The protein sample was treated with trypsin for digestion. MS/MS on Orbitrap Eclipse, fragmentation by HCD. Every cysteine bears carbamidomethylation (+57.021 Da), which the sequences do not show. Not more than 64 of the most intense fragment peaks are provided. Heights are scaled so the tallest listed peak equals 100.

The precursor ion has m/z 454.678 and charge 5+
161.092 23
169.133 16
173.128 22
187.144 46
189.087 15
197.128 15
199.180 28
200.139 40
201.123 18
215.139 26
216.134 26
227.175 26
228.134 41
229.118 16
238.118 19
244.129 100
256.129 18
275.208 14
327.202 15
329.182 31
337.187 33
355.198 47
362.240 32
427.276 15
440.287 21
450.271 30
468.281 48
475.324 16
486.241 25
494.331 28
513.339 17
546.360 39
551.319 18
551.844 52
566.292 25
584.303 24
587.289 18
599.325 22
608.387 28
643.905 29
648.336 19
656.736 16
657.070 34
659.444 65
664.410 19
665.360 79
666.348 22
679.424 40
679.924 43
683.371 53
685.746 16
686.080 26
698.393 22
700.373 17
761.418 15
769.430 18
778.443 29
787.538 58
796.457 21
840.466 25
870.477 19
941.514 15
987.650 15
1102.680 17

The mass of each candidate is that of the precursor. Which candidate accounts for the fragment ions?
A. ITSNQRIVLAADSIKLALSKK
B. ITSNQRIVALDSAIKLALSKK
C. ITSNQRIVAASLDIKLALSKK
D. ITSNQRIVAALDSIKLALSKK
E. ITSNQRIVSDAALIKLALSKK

ITSNQRIVAALDSIKLALSKK, option D. How many b and y ions does each candidate match? 15 for A, 12 for B, 13 for C, 17 for D and 11 for E.

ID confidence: 99%
Assignments:
187.144: a2
197.128: b2-H2O
215.139: b2
275.208: y2
362.240: y3
475.324: y4
486.241: internal SNQR
494.331: y9^2
546.360: y5
551.844: y10^2
608.387: y11^2
643.905: y12^2
656.736: y18^3
657.070: y18^3 13C
659.444: y6
679.424: y13^2
679.924: y13^2 13C
685.746: y19^3
686.080: y19^3 13C
700.373: b6
787.538: y7
987.650: y9
1102.680: y10